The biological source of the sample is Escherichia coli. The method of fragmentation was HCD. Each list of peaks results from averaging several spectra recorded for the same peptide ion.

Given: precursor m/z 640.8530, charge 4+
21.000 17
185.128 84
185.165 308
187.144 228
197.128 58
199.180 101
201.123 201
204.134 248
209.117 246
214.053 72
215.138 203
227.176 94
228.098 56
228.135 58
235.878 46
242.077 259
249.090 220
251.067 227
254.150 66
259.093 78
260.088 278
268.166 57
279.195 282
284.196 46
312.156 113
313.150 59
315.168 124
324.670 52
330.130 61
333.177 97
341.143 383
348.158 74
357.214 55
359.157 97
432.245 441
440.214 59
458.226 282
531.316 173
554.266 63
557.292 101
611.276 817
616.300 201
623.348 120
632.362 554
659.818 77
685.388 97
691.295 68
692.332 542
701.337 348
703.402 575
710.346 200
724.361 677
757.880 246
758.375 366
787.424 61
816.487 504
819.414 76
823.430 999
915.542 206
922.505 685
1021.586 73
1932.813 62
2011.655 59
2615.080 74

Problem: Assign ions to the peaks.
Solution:
y2 +GK	204.13
y3 +E	333.18
y4 +V	432.25
y5 +V	531.32
y6 +T	632.36
y7 +A	703.40
y8 +L	816.49
y9 +V	915.54
b2 +TM[Oxidation]	249.09
b3 +V	348.16
b6 +DDL	691.30
b11^2	616.30
b12^2 +S	659.82
b13^2 +T	710.35
b15^2 +II	823.43
y3-H2O	315.17
y7-H2O	685.39
b8-H2O^2	458.23
b13-H2O^2	701.34
b14-H2O^2	757.88
b14-NH3^2	758.38
LA internal	185.13
TI-CO internal	187.14
TI-H2O internal	197.13
II-CO internal	199.18
TV internal	201.12
TI internal	215.14
II internal	227.18
VLA internal	284.20
VDD internal	330.13
DLK internal	357.21

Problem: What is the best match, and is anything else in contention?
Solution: TM[Oxidation]VDDLKNQLGSTIIVLATVVEGK
Probability correct: 99%